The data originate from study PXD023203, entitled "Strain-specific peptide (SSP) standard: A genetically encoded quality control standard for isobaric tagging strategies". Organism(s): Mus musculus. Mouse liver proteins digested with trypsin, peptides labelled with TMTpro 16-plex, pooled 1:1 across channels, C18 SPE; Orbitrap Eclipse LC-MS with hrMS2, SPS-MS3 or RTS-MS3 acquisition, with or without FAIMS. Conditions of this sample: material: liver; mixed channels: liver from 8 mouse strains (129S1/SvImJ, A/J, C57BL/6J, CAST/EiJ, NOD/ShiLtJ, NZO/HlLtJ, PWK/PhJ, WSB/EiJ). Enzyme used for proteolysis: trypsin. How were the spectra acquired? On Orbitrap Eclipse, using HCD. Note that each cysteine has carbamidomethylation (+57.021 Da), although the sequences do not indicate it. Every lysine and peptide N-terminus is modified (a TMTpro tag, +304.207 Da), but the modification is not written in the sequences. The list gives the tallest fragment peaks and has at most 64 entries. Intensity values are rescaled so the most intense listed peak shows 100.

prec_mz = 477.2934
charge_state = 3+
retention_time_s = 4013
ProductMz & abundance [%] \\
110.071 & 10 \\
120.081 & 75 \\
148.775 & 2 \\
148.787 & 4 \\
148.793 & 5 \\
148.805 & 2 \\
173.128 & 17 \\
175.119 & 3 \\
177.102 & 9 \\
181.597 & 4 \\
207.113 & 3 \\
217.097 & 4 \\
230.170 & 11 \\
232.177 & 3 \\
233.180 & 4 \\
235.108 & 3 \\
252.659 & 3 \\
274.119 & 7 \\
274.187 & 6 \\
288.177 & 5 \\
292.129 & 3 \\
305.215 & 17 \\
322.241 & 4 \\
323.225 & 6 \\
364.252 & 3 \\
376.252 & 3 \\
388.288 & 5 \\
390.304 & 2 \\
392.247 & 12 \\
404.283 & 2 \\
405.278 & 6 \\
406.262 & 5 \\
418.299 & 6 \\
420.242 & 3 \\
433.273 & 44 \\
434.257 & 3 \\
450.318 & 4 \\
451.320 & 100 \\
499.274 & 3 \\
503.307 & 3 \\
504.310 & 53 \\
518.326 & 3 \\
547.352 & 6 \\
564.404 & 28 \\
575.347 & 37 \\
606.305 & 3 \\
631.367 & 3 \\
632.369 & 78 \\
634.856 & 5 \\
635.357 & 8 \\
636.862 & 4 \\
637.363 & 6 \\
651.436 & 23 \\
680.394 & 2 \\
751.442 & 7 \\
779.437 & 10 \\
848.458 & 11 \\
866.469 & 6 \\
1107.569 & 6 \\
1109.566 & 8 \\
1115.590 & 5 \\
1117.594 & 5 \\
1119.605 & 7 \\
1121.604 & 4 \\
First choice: QAAGFSLK (99%)
Modifications: only the fixed ones | Formula: C53[13C]14H110N12[15N]4O17 | Mass error: -0.2 ppm | Bond coverage: 7 of 7 | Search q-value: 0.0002 | Taxon: Mus musculus
Assignments:
* 451.320 = y1 +K
* 564.404 = y2 +L
* 651.436 = y3 +S
* 433.273 = b1 +Q
* 504.310 = b2 +A
* 575.347 = b3 +A
* 632.369 = b4 +G
* 779.437 = b5 +F
* 866.469 = b6 +S
* 848.458 = b6-H2O
* 405.278 = a1
* 547.352 = a3
* 751.442 = a5
* 207.113 = int. FS-CO
* 217.097 = int. FS-H2O
* 235.108 = int. FS
* 274.119 = int. GFS-H2O
* 292.129 = int. GFS
* 120.081 = imm(F)
* 305.215 = whole tag